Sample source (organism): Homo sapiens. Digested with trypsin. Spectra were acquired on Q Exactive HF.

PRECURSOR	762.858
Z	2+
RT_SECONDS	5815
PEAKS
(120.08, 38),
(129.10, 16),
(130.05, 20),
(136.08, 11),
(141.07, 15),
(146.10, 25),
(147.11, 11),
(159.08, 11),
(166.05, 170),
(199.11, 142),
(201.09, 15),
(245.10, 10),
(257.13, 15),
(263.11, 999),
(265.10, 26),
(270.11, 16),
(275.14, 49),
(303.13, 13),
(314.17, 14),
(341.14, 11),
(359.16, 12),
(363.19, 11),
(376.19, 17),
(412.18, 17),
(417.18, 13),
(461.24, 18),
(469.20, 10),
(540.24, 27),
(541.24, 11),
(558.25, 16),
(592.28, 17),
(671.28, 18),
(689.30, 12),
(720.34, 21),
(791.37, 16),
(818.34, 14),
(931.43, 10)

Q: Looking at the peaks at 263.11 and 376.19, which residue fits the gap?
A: A difference of 113.08 is observed; it matches leucine or isoleucine (L/I), residue mass 113.08.

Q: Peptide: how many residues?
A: It has 15 residues.

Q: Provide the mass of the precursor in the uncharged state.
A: A neutral mass of 1523.701 Da follows from (m/z − 1.00728) × 2.

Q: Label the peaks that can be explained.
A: 120.08 -> immonium F; 141.07 -> b2-H2O; 159.08 -> b2; 166.05 -> y1; 199.11 -> y2-CH4SO; 201.09 -> int EA; 245.10 -> y2-H2O; 263.11 -> y2; 270.11 -> b3-H2O; 314.17 -> int LEA; 341.14 -> b4-H2O; 359.16 -> b4; 376.19 -> y3; 412.18 -> b5-H2O; 461.24 -> int FLEA; 469.20 -> b6-H2O; 540.24 -> b7-H2O; 558.25 -> b7; 671.28 -> b8-H2O; 689.30 -> b8; 818.34 -> b9-H2O; 931.43 -> b10-H2O

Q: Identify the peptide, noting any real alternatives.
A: GTEAAGAMFLEAIPM(ox) (prob. 0.99)